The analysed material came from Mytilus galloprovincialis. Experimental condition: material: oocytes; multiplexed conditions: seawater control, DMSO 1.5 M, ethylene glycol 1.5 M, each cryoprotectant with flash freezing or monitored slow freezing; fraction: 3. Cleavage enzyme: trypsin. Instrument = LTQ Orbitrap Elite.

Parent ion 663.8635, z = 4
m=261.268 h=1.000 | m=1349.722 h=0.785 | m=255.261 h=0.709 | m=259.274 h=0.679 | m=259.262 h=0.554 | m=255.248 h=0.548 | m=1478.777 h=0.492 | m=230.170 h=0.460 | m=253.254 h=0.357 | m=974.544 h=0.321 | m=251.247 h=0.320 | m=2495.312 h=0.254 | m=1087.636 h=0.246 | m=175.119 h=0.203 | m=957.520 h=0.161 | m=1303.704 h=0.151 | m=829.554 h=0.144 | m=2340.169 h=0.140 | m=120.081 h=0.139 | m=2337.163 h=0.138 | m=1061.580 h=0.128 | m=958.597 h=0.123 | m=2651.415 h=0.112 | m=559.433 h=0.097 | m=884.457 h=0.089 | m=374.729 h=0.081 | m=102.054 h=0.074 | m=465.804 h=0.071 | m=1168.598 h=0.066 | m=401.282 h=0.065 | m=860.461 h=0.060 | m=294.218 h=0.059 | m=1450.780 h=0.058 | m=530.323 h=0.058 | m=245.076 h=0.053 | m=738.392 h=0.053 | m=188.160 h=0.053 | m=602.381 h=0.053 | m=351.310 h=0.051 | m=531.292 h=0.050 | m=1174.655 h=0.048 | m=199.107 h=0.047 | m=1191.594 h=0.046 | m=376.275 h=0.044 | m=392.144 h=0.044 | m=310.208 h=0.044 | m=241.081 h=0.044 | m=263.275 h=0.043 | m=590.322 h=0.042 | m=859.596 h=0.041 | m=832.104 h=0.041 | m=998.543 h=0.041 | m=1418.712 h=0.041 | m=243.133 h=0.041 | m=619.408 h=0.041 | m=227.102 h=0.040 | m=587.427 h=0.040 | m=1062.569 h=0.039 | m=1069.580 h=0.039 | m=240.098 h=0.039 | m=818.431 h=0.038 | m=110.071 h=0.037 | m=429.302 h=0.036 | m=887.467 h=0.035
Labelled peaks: 175.119: y(1) +R, 619.408: y(3) +SK(+229.16), 310.208: y(3)²⁺, 374.729: y(4)²⁺ +E, 974.544: y(6) +PE, 1061.580: y(7) +S, 531.292: y(7)²⁺, 1174.655: y(8) +L, 1303.704: y(9) +E, 587.427: b(1) +(+229.16)-K(+229.16), 294.218: b(1)²⁺, 829.554: b(3) +LE, 958.597: b(4) +E, 1087.636: b(5) +E, 1349.722: b(7) +FD, 1478.777: b(8) +E, 602.381: y(3)-NH3, 860.461: y(5)-NH3, 957.520: y(6)-NH3, 559.433: a(1), 1450.780: a(8), 392.144: internal-EFD, 102.054: E immonium, 120.081: F immonium, 230.170: cleaved tag
Likeliest peptide: (+229.16)-K(+229.16)LEEEFDELSPEESK(+229.16)R, 0.99
Modified residues: a TMT 6/10/11-plex tag on the N-terminus, a TMT 6/10/11-plex tag on K1 and a TMT 6/10/11-plex tag on K15; Formula: C108[13C]12H193N24[15N]3O39; Matched intensity: 40%; Bond coverage: 11 of 15; Species: Mytilus galloprovincialis; Measured neutral mass: 2651.425 Da